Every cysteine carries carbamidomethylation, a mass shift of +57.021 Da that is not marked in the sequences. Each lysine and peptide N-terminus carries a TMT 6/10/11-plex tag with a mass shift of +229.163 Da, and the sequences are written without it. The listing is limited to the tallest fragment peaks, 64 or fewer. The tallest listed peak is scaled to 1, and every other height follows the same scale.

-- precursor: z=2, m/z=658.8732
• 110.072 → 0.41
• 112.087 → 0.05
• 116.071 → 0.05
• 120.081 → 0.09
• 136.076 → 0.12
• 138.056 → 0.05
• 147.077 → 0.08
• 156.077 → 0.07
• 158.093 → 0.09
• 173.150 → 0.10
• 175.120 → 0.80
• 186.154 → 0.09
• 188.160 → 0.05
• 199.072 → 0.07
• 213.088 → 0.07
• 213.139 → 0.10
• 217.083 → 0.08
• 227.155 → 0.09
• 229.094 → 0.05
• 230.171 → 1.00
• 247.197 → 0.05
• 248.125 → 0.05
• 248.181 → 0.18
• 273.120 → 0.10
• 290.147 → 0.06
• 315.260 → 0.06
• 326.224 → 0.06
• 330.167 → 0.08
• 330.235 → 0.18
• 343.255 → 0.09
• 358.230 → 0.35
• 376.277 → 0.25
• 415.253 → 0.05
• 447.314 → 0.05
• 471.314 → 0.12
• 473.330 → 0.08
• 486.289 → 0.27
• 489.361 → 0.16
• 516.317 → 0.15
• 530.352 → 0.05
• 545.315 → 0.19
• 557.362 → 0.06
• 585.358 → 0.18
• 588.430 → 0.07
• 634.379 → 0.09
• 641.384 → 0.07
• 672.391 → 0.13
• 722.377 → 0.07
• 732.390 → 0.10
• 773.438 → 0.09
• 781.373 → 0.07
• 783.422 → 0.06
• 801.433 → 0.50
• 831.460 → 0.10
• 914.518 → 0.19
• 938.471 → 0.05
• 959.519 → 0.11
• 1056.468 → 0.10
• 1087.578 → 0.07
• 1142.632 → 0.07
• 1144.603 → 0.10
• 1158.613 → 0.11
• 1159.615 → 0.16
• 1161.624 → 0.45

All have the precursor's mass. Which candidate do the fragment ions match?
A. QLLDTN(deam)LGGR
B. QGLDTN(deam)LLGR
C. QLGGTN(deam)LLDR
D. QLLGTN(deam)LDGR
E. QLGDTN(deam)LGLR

Answer C: QLGGTN(deam)LLDR.

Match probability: 99%
Fragment annotation: immonium R-NH3 (112.087); y1-NH3 (158.093); y1 (175.120); intact tag (230.171); y2-NH3 (273.120); y2 (290.147); internal TN(deam)L (330.167); a1 (330.235); b1 (358.230); b2 (471.314); y4 (516.317); a4 (557.362); b4 (585.358); y6 (732.390); a6 (773.438); b6-H2O (783.422); b6 (801.433); b7 (914.518); y9 (959.519); b9 (1142.632)